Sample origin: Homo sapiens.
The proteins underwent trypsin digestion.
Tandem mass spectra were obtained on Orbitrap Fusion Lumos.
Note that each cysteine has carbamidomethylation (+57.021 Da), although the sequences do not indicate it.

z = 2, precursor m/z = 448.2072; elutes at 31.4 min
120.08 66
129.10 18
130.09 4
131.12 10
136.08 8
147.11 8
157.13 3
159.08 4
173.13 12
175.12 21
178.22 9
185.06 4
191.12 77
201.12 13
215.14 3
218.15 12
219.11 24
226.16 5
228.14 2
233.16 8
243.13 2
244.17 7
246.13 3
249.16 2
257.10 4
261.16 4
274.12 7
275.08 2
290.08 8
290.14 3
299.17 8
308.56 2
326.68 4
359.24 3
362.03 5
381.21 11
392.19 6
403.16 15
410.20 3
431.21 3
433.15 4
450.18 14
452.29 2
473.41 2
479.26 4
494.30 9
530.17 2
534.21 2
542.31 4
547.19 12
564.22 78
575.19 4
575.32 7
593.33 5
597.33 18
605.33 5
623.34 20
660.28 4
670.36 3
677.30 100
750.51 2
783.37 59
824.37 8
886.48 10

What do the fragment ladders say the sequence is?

The precursor sits at m/z 448.2072 with charge 2+, so the neutral mass is 894.400 Da.

y ladder, starting at 19.018 for water plus a proton, read from the C-terminus:
y1 175.12: +156.10 = R
y2 290.14: +115.02 = D
y3 450.18: +160.04 = C(+57.02)
y4 564.22: +114.04 = N
y5 677.30: +113.08 = L/I
y6 824.37: +147.07 = F
What remains between the final y ion and the whole peptide (MH+)? 71.04 = A

AFLNCDR, calculated mass 894.402 Da, is the peptide that was matched. The steps do not tell L from I, so the letters chosen there are not shown by the ladders.

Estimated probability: 99%
Assigned peaks: 120.08: imm F, 175.12: y1, 191.12: a2, 219.11: b2, 228.14: int(LN), 233.16: int(FL-CO), 261.16: int(FL), 275.08: int(NC), 290.14: y2, 433.15: y3-NH3, 450.18: y3, 547.19: y4-NH3, 564.22: y4, 660.28: y5-NH3, 677.30: y5, 824.37: y6
Probable second peptide in the scan: LCELYAK/2 at m/z 448.73, with 147.11: y1, 218.15: y2, 274.12: b2, 381.21: y3, 403.16: b3, 494.30: y4, 623.34: y5, 783.37: y6